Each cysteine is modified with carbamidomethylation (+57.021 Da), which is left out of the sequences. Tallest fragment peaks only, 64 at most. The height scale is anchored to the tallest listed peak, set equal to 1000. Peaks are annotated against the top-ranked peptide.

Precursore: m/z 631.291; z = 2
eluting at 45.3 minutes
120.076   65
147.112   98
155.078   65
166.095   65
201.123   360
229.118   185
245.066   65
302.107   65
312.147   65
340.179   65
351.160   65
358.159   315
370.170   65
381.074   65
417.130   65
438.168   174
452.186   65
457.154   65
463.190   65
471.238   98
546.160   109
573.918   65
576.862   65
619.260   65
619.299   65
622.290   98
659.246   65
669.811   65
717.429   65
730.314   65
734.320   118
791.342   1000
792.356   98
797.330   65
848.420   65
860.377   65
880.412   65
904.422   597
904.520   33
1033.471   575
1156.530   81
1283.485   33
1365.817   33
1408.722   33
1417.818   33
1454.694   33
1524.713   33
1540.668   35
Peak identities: 147.11 y1 | 619.30 y5 | 734.32 y6 | 791.34 y7 | 904.42 y8 | 1033.47 y9 | 229.12 b2 | 358.16 b3 | 471.24 b4 | 201.12 a2 | 622.29 prec-H2O²⁺
Top hit: DLELGDEDEVK [99%]
Mods: none
Calculated mass: 1260.5721 Da
Matched intensity: 60%
Cleavages seen: 6 of 10
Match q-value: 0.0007
Precursor neutral mass: 1260.567 Da

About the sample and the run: Taxon: Arabidopsis thaliana. The protease here was trypsin. Acquisition was done on TripleTOF 5600.